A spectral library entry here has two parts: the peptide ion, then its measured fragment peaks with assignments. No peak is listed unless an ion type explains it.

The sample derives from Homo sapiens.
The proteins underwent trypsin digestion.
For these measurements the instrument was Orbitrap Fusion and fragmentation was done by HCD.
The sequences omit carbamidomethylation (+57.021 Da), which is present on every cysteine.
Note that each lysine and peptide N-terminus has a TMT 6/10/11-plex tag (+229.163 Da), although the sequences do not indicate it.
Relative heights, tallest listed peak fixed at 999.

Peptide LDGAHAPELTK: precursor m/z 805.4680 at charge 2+
209.103	66	internal AH
227.102	36	internal PE
230.170	601	tag ion
266.124	40	internal GAH
315.259	100	a1
337.161	36	internal GAHA
343.253	111	b1
376.275	235	y1
458.280	409	b2
477.322	183	y2
515.301	163	b3
558.343	220	a4
586.338	386	b4
590.406	176	y3
695.402	279	a5
719.449	49	y4
723.397	640	b5
766.439	128	a6
794.434	476	b6
796.459	82	p-H2O 2+
798.488	38	y5-H2O
816.501	999	y5
887.538	347	y6
1020.530	74	b8
1024.597	124	y7
1133.614	47	b9
1152.651	143	y9
1267.678	62	y10
Confidence: 99%

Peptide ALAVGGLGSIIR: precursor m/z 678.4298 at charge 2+
175.118	470	y1
230.169	999	tag ion
271.175	106	y2-NH3
273.210	214	a1
301.206	495	b1
414.290	366	b2
485.329	384	b3
584.395	193	b4
641.417	63	b5
698.437	298	b6
755.440	76	y8-NH3
772.461	213	y8
811.523	87	b7
868.538	93	b8
871.539	165	y9
937.560	68	b9-H2O
942.568	277	y10
955.577	193	b9
1055.645	242	y11
1181.727	73	b11
1182.724	92	b11 13C
Confidence: 99%

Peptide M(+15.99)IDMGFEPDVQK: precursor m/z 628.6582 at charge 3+
120.080	363	imm(F)
230.170	999	tag ion
376.275	589	y1
487.305	64	y2-NH3
504.333	261	y2
541.319	115	b3-CH4SO
603.401	117	y3
605.314	109	b3
718.428	104	y4
729.378	128	b5-CH4SO
793.369	164	b5
815.480	191	y5
876.443	68	b6-CH4SO
1005.492	80	b7-CH4SO
Confidence: 95%

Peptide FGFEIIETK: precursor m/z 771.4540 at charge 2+
205.095	32	internal GF
230.170	999	tag ion
349.244	196	a1
376.275	231	y1
377.236	187	b1
434.259	155	b2
447.223	41	internal GFEI
477.322	350	y2
553.332	163	a3
581.327	180	b3
606.364	289	y3
682.377	138	a4
710.370	595	b4
719.449	235	y4
762.442	50	p-H2O 2+
795.460	80	a5
823.455	352	b5
832.538	174	y5
908.548	52	a6
936.537	231	b6
961.577	65	y6
1065.589	199	b7
1108.653	44	y7
1165.673	139	y8
Confidence: 99%